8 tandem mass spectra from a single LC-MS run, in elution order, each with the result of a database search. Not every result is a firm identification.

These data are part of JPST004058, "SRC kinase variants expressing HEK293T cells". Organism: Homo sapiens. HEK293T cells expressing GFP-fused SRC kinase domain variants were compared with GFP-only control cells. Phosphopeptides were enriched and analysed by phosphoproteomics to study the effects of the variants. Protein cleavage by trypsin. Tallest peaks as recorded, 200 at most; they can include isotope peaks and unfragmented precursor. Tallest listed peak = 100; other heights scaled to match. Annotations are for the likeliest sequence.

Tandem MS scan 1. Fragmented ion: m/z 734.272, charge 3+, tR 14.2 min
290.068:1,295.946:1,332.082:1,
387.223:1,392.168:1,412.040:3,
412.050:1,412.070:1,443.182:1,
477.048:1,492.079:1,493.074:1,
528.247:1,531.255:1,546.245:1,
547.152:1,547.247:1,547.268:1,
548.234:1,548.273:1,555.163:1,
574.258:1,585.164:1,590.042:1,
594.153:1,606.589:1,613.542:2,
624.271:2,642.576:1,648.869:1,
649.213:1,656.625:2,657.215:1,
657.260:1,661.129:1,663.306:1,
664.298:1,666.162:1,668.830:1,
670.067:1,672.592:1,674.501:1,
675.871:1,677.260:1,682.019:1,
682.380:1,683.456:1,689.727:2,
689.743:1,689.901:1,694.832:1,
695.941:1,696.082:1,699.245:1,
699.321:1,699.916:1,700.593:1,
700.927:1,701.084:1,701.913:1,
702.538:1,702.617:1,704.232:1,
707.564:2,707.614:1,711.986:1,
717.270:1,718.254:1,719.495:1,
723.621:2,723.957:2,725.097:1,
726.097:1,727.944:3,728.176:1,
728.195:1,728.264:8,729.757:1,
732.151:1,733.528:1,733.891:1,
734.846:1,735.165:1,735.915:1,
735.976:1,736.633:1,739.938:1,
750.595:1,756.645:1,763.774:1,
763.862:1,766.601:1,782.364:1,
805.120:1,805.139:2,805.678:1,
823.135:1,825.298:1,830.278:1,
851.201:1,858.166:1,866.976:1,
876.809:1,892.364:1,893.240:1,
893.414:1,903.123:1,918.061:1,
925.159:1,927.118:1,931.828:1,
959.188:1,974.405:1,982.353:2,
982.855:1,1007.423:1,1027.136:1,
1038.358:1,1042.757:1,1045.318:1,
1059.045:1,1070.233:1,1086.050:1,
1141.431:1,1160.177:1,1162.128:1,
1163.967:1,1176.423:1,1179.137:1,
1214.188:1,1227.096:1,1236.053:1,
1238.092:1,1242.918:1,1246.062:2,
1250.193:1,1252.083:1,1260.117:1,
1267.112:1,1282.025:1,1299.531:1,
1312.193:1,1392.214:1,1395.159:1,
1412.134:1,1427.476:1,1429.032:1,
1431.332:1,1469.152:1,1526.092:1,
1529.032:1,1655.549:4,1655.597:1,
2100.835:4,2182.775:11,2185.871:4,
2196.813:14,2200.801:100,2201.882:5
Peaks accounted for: precursor 2200.801, precursor-H2O(3+) 728.264, b12 1655.549, b11(2+) 763.774, b10-H2O(2+) 704.232, y16(3+) iso1 700.927, y3 392.168, y16(3+) 700.593, y5 546.245, b13(2+) 876.809
Candidate sequences:
- THTGERPY(+79.97)Y(+79.97)C(+57.02)TEPGC(+57.02)GR, 0.30
- T(+79.97)HTGERPYYC(+57.02)T(+79.97)EPGC(+57.02)GR, 0.10
- T(+79.97)HTGERPYY(+79.97)C(+57.02)TEPGC(+57.02)GR, 0.05
The fragments leave the site open.

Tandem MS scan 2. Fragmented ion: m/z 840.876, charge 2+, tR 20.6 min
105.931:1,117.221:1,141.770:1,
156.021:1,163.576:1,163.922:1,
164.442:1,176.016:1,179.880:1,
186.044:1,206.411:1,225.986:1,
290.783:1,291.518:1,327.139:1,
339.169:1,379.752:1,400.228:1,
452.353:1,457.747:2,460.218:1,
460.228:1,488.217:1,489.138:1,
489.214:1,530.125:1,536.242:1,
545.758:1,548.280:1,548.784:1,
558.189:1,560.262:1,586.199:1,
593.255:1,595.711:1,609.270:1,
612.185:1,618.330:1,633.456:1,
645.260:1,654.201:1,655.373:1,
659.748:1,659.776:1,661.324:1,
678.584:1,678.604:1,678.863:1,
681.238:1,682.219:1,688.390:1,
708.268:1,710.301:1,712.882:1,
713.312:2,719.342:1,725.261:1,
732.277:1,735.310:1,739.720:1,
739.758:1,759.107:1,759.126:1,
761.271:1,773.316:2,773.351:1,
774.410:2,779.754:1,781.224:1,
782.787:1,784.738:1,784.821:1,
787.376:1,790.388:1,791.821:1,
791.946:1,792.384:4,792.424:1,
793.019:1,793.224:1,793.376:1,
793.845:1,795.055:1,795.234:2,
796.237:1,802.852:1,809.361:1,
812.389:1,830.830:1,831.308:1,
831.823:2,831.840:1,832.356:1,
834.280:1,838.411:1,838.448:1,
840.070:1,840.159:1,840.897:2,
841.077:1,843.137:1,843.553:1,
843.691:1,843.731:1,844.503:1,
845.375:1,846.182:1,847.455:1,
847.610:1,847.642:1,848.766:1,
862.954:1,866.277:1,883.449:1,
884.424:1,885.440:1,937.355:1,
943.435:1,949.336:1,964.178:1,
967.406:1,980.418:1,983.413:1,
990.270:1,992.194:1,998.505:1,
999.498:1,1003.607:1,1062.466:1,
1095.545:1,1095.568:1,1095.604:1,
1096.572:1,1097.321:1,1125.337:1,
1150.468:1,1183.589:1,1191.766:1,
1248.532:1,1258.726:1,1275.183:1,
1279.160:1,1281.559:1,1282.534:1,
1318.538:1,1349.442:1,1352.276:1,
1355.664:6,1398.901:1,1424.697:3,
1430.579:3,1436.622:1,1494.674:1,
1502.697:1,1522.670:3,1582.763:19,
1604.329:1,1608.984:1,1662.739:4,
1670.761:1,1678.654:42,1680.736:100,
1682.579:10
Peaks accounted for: precursor 1680.736, y12 1355.664, y13-H3PO4 1424.697, y13 1522.670, y7 774.410, y10 1095.545, y3 400.228, b5 586.199, y10(2+) iso1 548.784, b8-H3PO4 809.361, y10(2+) 548.280, precursor-NH3(2+) 832.356, y9 998.505, b5-H3PO4 488.217
Candidate sequences:
- SAS(+79.97)PYPSHSLSSPQR, 0.80
- S(+79.97)ASPYPSHSLSSPQR, 0.10
The fragments leave the site open.
Protein's organism: Homo sapiens

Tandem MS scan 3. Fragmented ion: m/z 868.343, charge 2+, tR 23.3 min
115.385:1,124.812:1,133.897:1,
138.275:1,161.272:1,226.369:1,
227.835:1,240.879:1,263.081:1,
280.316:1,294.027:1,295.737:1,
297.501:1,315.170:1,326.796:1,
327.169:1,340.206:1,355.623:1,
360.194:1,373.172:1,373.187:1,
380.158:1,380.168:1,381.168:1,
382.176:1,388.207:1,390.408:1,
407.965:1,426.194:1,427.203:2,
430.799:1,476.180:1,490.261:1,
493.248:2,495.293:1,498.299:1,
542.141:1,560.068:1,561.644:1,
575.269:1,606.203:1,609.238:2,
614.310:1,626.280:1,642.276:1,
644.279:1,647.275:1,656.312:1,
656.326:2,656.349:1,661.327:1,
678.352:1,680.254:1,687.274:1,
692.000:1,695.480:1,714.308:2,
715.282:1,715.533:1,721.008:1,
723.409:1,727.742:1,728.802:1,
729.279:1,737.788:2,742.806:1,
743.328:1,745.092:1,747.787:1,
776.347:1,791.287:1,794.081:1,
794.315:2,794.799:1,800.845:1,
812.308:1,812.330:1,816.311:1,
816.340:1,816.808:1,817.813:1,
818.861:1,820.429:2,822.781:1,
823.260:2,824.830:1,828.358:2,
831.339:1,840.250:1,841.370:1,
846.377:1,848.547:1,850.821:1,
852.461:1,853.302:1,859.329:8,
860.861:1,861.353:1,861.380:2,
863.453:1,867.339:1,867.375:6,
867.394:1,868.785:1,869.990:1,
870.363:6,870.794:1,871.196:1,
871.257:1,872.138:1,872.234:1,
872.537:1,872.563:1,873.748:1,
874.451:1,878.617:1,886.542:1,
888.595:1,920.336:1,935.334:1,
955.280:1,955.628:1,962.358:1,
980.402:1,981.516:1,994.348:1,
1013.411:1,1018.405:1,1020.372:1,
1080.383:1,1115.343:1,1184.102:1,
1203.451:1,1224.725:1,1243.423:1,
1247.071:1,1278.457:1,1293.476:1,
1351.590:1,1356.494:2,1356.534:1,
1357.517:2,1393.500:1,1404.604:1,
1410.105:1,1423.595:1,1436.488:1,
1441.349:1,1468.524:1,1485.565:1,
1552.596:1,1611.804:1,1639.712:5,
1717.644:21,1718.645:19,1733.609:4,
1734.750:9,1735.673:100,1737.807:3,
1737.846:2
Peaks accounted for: precursor 1735.673, precursor-H2O(2+) 859.329, b4 493.248, y9 1356.494, y8 1243.423, b5 656.312, b6 816.340, b3 380.168, y7 1080.383, y6 920.336
Candidate sequences:
- NHQLYC(+57.02)NDC(+57.02)Y(+79.97)LR, 0.70
- NHQLY(+79.97)C(+57.02)NDC(+57.02)YLR, 0.20
The fragments leave the site open.
Protein's organism: Homo sapiens

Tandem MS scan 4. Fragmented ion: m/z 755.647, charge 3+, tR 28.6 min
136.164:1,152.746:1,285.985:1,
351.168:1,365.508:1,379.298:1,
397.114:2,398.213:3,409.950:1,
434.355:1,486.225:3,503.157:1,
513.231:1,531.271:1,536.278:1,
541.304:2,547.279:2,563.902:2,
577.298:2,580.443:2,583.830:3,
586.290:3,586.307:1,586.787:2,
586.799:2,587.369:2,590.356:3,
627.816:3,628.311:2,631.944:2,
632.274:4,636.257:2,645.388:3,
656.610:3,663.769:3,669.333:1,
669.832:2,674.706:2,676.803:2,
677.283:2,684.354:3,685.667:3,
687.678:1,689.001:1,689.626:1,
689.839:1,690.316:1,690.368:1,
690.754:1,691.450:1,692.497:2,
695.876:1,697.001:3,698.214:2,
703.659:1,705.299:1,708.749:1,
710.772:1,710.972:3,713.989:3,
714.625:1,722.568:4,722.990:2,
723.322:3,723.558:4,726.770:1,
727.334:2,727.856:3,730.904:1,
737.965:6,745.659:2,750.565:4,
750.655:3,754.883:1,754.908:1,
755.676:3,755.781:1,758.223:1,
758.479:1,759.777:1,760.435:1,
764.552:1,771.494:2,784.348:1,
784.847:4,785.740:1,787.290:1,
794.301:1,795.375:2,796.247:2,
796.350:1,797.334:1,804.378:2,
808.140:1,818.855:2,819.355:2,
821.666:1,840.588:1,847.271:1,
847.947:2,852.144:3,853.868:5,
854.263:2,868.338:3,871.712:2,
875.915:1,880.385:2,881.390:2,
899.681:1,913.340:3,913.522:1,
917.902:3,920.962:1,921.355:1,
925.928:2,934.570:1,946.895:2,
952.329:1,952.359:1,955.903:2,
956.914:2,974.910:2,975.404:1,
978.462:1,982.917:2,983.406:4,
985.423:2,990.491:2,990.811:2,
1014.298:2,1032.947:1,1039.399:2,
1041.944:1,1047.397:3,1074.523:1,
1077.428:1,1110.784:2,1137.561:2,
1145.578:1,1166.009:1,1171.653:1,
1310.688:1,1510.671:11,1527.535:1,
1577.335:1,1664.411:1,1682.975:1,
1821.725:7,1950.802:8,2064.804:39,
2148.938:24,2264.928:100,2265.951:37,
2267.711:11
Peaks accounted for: precursor 2264.928, y20 2064.804, y14 1510.671, y18 1950.802, y17 1821.725, precursor-H3PO4(3+) iso1 723.322, y11(2+) 586.290, y6 684.354, b10 913.340, y12-H3PO4(2+) 627.816, y16-H3PO4(2+) iso1 819.355, y16-H3PO4(2+) 818.855, y11(2+) iso1 586.787, y11-H2O(2+) 577.298, y12(2+) 676.803, GGTT(+79.97) internal 397.114, precursor-H3PO4(3+) 722.990, y13(2+) 727.334, y5 547.279, y10 1074.523, b6-H2O 513.231, y15(2+) 784.348
Candidate sequences:
- SLGGESS(+79.97)GGTT(+79.97)PVGSFHTEAAR, 0.55
- S(+79.97)LGGESSGGTT(+79.97)PVGSFHTEAAR, 0.15
- SLGGES(+79.97)SGGTT(+79.97)PVGSFHTEAAR, 0.10
The fragments leave the site open.

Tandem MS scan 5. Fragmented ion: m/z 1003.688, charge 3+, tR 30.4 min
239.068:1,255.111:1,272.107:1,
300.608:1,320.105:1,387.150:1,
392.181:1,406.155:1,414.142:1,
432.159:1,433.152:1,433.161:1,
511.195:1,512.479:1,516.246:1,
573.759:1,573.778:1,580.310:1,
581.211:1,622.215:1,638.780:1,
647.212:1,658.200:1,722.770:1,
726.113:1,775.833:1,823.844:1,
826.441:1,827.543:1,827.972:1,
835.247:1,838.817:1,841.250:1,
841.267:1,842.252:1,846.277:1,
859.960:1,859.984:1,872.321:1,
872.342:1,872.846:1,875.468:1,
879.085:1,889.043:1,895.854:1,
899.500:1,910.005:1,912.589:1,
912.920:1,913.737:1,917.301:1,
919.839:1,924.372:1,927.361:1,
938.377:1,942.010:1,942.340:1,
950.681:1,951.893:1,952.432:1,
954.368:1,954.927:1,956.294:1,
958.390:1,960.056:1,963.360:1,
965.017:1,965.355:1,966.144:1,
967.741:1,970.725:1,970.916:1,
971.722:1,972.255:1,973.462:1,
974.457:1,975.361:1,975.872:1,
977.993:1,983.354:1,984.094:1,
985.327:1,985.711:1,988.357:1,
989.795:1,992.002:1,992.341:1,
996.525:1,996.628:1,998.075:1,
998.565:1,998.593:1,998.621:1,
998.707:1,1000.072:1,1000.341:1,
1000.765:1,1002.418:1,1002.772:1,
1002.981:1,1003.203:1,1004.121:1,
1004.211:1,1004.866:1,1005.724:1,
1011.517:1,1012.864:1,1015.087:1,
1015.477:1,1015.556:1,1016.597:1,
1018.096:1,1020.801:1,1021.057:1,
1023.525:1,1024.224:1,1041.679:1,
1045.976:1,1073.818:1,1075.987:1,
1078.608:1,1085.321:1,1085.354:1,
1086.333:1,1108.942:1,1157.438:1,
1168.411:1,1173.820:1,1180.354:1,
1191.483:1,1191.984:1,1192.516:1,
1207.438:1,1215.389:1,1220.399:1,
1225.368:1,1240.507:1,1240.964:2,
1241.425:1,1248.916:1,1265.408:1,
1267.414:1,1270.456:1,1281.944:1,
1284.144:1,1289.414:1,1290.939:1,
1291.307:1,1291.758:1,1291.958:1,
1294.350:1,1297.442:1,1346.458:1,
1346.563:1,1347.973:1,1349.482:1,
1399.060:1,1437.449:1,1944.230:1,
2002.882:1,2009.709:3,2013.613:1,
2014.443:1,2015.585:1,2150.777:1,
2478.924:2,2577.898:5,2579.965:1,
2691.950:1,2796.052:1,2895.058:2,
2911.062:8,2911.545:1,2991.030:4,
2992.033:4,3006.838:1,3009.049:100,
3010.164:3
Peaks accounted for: precursor 3009.049, y20 2577.898, y21 2691.950, b4 432.159, y17 2150.777, b4 iso1 433.161, b4-H2O 414.142, y14(2+) 872.321, y21(2+) 1346.458, b5-H2O 511.195, b8-H2O 956.294, b9-H2O 1085.321, b7-H2O 841.267, b9-H2O iso1 1086.333
Candidate sequences:
- EGMNPSY(+79.97)DEYADSDEDQHDAY(+79.97)LER, 0.20
- EGMNPSY(+79.97)DEY(+79.97)ADSDEDQHDAYLER, 0.15
- EGMNPSYDEY(+79.97)ADSDEDQHDAY(+79.97)LER, 0.05
- EGMNPS(+79.97)YDEYADSDEDQHDAY(+79.97)LER, 0.05
The fragments leave the site open.

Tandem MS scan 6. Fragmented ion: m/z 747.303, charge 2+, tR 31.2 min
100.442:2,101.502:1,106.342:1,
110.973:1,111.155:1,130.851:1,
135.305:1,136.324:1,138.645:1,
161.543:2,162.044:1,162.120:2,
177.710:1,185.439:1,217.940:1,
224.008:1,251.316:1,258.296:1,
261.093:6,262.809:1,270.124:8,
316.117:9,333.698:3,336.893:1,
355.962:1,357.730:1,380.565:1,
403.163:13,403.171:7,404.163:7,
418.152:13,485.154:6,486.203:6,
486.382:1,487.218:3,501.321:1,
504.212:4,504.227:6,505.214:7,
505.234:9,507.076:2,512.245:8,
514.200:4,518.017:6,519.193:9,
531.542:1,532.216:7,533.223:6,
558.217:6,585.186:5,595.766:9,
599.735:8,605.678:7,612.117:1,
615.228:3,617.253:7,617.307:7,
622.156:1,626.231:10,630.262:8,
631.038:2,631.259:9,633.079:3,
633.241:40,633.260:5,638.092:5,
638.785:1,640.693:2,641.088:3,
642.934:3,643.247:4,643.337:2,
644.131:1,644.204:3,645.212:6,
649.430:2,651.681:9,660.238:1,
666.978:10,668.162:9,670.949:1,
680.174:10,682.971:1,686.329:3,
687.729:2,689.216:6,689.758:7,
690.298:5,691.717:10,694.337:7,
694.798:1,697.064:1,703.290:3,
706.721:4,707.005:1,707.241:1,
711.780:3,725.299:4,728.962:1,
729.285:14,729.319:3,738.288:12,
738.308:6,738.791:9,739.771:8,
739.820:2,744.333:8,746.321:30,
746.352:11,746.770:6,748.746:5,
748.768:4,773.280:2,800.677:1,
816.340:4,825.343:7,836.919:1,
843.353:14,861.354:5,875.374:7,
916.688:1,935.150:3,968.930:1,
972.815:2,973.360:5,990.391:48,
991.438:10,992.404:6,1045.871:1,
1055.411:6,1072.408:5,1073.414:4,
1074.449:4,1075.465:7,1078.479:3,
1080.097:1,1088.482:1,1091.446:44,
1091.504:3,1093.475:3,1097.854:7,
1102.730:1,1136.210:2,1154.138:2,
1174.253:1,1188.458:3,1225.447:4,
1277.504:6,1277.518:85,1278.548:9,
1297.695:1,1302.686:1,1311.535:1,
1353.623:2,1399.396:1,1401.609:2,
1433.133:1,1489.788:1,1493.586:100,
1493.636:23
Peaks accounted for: y9 1277.518, y7 990.391, y8 1091.446, y4 633.241, y5-NH3 729.285, b7-H2O 843.353, b3 403.163, y2 418.152, precursor-H2O(2+) 738.288, y3 519.193, precursor-H2O(2+) iso1 738.791, y9-H2O(2+) 630.262, b3 iso1 404.163, y6 875.374, b4-H2O 486.203, y7-NH3 973.360, b7 861.354, b4 504.212, y4-H2O 615.228
Candidate sequences:
- SEWTDELNTY(+79.97)R, 0.99
Mods: phosphorylation on Y10; Theoretical neutral mass: 1492.5872 Da; Explained intensity: 34%; Backbone bonds with an ion: 7 of 10; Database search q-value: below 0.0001; Protein's organism: Homo sapiens

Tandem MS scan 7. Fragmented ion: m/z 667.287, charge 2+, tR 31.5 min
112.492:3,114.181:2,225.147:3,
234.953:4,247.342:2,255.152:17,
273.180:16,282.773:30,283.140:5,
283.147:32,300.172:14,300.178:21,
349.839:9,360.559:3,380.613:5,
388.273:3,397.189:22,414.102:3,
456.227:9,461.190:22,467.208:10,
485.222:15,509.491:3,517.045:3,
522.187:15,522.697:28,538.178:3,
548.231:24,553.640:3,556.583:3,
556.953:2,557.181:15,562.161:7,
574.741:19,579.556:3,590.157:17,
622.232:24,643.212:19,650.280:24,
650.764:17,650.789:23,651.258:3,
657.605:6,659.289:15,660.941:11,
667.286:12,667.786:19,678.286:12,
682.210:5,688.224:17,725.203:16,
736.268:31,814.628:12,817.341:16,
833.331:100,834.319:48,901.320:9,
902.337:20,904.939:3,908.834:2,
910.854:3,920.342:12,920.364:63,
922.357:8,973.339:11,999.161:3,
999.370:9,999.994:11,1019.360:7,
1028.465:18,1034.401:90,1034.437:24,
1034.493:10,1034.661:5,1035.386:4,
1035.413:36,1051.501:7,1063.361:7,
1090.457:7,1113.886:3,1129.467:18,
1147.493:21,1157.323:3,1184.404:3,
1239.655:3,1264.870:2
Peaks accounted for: y6 833.331, y8 1034.401, y7 920.364, y5 736.268, y4 622.232, b3-NH3 397.189, y9 1147.493, y7-H2O 902.337, precursor(2+) iso1 667.786, y9-H2O 1129.467, b2 300.172, precursor(2+) 667.286
Candidate sequences:
- WLNSPNTY(+79.97)MK, 0.99
Mods: phosphorylation on Y8; Theoretical neutral mass: 1332.5574 Da; Explained intensity: 35%; Backbone bonds with an ion: 6 of 9; Protein's organism: Homo sapiens

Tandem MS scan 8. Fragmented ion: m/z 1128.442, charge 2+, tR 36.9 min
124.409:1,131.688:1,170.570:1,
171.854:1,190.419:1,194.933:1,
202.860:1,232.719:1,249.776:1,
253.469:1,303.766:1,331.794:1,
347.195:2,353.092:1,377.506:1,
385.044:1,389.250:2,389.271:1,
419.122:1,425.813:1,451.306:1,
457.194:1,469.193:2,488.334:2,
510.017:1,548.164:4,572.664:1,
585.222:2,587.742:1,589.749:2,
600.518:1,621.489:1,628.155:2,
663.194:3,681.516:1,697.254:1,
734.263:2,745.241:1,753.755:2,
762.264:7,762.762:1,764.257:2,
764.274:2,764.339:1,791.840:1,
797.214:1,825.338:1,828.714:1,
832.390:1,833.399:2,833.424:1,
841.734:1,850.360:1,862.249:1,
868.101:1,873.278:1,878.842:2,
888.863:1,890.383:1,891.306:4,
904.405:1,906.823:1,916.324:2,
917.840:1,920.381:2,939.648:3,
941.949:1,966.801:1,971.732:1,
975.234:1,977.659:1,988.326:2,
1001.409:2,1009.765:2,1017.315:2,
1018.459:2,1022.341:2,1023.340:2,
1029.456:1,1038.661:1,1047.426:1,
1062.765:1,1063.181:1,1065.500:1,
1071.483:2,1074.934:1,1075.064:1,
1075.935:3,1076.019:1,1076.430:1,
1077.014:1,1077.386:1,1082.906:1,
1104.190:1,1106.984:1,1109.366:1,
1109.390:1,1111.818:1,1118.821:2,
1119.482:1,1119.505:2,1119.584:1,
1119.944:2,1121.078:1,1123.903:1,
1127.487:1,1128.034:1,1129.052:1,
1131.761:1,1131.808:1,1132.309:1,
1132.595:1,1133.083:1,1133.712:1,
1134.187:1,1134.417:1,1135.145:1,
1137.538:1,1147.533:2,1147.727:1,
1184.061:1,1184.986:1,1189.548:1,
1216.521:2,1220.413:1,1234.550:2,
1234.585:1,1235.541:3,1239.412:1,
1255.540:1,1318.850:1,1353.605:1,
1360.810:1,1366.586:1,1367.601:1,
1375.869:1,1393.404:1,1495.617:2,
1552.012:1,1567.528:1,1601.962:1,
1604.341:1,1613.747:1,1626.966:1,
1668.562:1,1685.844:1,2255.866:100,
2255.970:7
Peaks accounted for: precursor 2255.866, b6 762.264, b7 891.306, b4 548.164, b5 663.194, y8 1018.459, y10-H2O 1216.521, b8 iso1 1023.340, a6 734.263, y3 389.250, b8 1022.341, b3 419.122, y6 832.390, b10-H2O 1220.413, b9 1109.366
Candidate sequences:
- C(+57.02)EEEDVEMSEDAY(+79.97)TVLTR, 0.80
- C(+57.02)EEEDVEMSEDAYT(+79.97)VLTR, 0.05
The fragments leave the site open.
Protein's organism: Homo sapiens